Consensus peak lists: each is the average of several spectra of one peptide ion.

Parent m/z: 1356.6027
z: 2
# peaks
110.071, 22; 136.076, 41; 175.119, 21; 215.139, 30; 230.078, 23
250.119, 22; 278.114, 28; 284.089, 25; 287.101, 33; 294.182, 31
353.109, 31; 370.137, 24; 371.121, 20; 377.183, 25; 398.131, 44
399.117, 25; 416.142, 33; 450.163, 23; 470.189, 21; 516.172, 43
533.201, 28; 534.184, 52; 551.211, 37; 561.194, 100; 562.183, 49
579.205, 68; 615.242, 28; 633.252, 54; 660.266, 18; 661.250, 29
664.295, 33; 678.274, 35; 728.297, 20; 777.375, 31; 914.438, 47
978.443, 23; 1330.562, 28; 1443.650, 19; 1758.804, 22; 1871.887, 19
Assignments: 294.182 y2 | 728.297 y6 | 978.443 y8 | 416.142 b4 | 579.205 b5 | 678.274 b6 | 664.295 y6-CH4SO | 777.375 y7-CH4SO | 914.438 y8-CH4SO | 1330.562 y12-CH4SO | 1443.650 y13-CH4SO | 1758.804 y16-CH4SO | 1871.887 y17-CH4SO | 284.089 b3-H2O | 398.131 b4-H2O | 399.117 b4-NH3 | 561.194 b5-H2O | 562.183 b5-NH3 | 660.266 b6-H2O | 661.250 b6-NH3 | 551.211 a5 | 230.078 int DN | 250.119 int NY-CO | 278.114 int NY | 287.101 int GDN | 377.183 int NYV | 450.163 int GDNY | 110.071 H immonium | 136.076 Y immonium
Putative peptide: EGDNYVVLSDILGDEDHLGDM[+15.9949]DFK
Confidence in the match: 90%
Bond coverage: 6 of 23
Protein match: Polyribonucleotide nucleotidyltransferase (pnp, P05055)
Position in protein: 471-494
Protein's organism: Escherichia coli

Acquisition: The biological material was derived from Escherichia coli. Fragmentation: HCD.